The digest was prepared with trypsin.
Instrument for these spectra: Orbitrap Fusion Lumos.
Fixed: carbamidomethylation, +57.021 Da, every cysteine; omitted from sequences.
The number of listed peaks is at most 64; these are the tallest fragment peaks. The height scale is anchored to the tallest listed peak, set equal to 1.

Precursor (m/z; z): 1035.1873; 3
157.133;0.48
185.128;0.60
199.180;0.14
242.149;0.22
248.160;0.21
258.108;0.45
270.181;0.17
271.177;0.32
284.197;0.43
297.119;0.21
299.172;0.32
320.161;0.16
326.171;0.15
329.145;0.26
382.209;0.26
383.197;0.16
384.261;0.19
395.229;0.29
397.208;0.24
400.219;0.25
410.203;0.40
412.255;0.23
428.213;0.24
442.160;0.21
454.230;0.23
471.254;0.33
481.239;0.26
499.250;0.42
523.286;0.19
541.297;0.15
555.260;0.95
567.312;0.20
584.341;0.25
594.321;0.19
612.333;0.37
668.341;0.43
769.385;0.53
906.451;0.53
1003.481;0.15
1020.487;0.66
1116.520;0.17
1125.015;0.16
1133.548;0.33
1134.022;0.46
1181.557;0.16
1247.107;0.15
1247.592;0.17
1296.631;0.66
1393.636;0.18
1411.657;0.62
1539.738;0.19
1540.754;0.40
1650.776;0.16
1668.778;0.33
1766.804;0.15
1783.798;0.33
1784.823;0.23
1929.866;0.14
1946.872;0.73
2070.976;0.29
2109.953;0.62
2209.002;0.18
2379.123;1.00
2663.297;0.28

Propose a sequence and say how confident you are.
IAEGAGLILGVYYDEKDYLNHTICFTK (almost certain)

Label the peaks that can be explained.
y_19 = 2379.123, y_4 = 555.260, y_15 = 1946.872, y_8 = 1020.487, y_10 = 1296.631, y_16 = 2109.953, y_11 = 1411.657, b_2 = 185.128, y_7 = 906.451, y_6 = 769.385, a_2 = 157.133, internal AEG = 258.108, internal GLI = 284.197, y_5 = 668.341, b_6 = 499.250, b_7 = 612.333, a_6 = 471.254, y_13 = 1668.778, y_14 = 1783.798, internal GAGL = 299.172, y_3 = 395.229, internal AEGA = 329.145, b_6-H2O = 481.239, a_7 = 584.341, internal AGL = 242.149, internal YYD = 442.160, y_2 = 248.160, y_12 = 1539.738, b_7-H2O = 594.321, y_11-H2O = 1393.636, y_17 = 2209.002, internal LGV = 270.181, y_18-NH3^2+ = 1125.015, internal GVY = 320.161, y_13-H2O = 1650.776, y_19-NH3^2+ = 1181.557, y_14-NH3 = 1766.804, y_8-NH3 = 1003.481, y_15-NH3 = 1929.866

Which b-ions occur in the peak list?
b2, b6 and b7.